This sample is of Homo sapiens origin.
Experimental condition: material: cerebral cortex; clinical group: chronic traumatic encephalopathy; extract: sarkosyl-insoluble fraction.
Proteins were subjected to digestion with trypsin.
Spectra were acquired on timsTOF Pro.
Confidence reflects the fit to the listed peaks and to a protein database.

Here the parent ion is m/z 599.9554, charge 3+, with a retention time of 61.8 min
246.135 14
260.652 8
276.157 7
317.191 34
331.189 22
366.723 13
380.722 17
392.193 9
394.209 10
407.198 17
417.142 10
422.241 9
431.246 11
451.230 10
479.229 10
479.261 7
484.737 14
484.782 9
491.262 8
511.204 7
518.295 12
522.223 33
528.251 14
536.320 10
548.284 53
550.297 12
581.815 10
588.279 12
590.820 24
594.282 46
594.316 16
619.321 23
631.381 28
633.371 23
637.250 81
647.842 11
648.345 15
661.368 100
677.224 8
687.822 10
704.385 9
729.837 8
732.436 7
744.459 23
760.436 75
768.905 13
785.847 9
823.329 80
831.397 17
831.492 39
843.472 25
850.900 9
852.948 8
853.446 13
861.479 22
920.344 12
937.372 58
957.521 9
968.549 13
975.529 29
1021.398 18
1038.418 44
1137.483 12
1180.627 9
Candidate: PIEHGIITNWDDMEK [0.99]
Mods: none
Formula: C79H120N20O26S
Theoretical neutral mass: 1796.8403 Da
Bond coverage: 9 of 14
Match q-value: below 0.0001
Precursor neutral mass: 1796.844 Da
Peptide ends: one end was not made by the enzyme
Residues whose order the peaks leave open: I2-E3, H4-I7, E14-K15
Annotated peaks: 637.250 = y5; 823.329 = y6; 760.436 = b7; 937.372 = y7; 594.282 = precursor-NH3 3+; 1038.418 = y8; 522.223 = y4; 975.529 = b9; 843.472 = b8-H2O; 861.479 = b8; 1021.398 = y8-NH3; 407.198 = y3; 380.722 = b7 2+; 920.344 = y7-NH3; 431.246 = b8 2+; 687.822 = b12-NH3 2+; 417.142 = internal WDD; 850.900 = y14 2+; 422.241 = b8-H2O 2+; 785.847 = y13-NH3 2+; 957.521 = b9-H2O; 729.837 = y12 2+; 276.157 = y2; 511.204 = y8-NH3 2+; 732.436 = a7; 479.261 = b9-H2O 2+